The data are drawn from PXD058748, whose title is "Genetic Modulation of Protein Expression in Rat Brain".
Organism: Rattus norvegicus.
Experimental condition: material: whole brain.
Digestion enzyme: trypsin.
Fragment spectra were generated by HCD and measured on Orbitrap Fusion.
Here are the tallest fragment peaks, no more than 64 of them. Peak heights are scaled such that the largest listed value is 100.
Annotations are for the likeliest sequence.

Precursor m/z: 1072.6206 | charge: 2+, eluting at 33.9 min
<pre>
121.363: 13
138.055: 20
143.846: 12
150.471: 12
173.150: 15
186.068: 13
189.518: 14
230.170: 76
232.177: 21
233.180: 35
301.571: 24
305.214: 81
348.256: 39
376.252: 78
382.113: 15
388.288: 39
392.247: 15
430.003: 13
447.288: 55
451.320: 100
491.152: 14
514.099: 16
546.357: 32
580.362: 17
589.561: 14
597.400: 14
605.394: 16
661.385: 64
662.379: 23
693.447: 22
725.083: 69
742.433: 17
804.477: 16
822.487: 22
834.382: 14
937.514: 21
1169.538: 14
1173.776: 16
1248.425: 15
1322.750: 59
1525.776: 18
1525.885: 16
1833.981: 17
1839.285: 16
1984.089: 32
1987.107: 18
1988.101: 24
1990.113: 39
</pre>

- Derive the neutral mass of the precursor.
  The m/z less the proton mass (1.00728), all multiplied by 2, is 2143.227 Da.

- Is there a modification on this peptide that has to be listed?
  Yes, a TMTpro tag on the N-terminus, a TMTpro tag on K6 and a TMTpro tag on K11.

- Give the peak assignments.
  y1 (451.320); y2 (580.362); y3 (693.447); y4 (822.487); y5 (937.514); y7²⁺ (742.433); b1 (376.252); b2 (447.288); b3 (546.357); b4 (661.385); b7 (1322.750); y4-H2O (804.477); a1 (348.256); int. DNK[TMTpro] (662.379); whole tag (305.214)

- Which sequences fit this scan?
  [TMTpro]-AAVDNK[TMTpro]DELEK[TMTpro]
Confidence in the match: confident